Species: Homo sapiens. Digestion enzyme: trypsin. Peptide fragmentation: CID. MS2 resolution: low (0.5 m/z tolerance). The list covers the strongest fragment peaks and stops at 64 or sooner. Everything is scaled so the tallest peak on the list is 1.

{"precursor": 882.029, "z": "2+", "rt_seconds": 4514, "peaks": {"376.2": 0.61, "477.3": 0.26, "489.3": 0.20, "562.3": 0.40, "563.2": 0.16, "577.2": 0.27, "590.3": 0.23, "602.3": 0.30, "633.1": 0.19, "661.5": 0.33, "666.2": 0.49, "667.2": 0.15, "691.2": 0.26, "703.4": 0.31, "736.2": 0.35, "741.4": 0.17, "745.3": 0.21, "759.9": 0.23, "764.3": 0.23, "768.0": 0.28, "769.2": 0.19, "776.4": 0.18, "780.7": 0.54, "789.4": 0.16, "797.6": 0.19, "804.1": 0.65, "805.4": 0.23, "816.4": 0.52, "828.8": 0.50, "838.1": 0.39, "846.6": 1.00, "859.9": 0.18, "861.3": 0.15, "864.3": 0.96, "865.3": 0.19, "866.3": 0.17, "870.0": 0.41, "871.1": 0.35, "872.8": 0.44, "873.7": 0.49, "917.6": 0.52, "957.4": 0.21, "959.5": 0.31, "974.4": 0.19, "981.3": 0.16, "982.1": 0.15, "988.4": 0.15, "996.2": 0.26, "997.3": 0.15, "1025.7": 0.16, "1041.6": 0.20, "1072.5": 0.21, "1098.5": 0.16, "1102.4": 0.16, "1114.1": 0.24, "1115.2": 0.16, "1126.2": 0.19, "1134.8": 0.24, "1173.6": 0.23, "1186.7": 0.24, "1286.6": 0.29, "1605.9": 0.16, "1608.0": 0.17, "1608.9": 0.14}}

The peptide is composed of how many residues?
The peptide has 12 residues.

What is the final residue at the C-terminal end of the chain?
Lysine [K].

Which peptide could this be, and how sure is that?
1) (+229.16)-AFENLLGQALTK(+229.16)	0.99

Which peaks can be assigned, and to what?
376.2 y1; 477.3 y2; 577.2 b3; 590.3 y3; 661.5 y4; 691.2 b4; 776.4 a5; 789.4 y5; 804.1 b5; 846.6 y6; 872.8 parent-H2O++; 917.6 b6; 957.4 b7-NH3; 959.5 y7; 974.4 b7; 1072.5 y8; 1102.4 b8; 1173.6 b9; 1186.7 y9; 1286.6 b10